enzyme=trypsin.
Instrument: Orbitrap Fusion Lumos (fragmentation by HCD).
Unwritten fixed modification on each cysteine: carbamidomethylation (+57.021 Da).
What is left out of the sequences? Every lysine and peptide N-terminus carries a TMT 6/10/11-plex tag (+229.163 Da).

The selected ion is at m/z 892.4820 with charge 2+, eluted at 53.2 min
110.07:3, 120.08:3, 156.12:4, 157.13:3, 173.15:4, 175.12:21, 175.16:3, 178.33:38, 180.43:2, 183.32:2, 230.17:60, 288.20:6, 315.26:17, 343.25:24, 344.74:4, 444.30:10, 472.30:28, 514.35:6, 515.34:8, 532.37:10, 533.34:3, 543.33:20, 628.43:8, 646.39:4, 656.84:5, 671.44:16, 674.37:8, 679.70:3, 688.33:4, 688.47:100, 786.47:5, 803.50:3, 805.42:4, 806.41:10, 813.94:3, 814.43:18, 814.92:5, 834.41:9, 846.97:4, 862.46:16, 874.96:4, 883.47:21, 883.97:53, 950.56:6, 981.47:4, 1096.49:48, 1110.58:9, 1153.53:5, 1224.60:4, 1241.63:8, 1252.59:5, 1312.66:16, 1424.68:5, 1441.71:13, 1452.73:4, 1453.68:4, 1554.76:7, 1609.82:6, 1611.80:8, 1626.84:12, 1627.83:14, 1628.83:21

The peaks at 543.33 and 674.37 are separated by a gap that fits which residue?
For a gap of 131.04, the match is methionine (M), with residue mass 131.04.

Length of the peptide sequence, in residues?
11 residues in total.

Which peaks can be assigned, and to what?
120.08 → F immonium
175.12 → y(1)
230.17 → intact tag
315.26 → a(1)
343.25 → b(1)
444.30 → a(2)
472.30 → b(2)
514.35 → internal-GVK
515.34 → a(3)
532.37 → y(2)
543.33 → b(3)
656.84 → y(9)++
671.44 → y(4)-NH3
674.37 → b(4)
688.47 → y(4)
786.47 → y(5)-NH3
803.50 → y(5)
805.42 → b(10)++
806.41 → a(5)
834.41 → b(5)
883.47 → p-H2O++
883.97 → p-NH3++
950.56 → y(6)
981.47 → b(6)
1096.49 → b(7)
1110.58 → y(7)
1153.53 → b(8)
1224.60 → y(8)-NH3
1241.63 → y(8)
1252.59 → b(9)
1312.66 → y(9)
1424.68 → y(10)-NH3
1441.71 → y(10)
1609.82 → b(10)

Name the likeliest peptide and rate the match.
LEAMCFDGVKR (99%)

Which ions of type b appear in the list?
b1, b2, b3, b4, b5, b6, b7, b8, b9 and b10.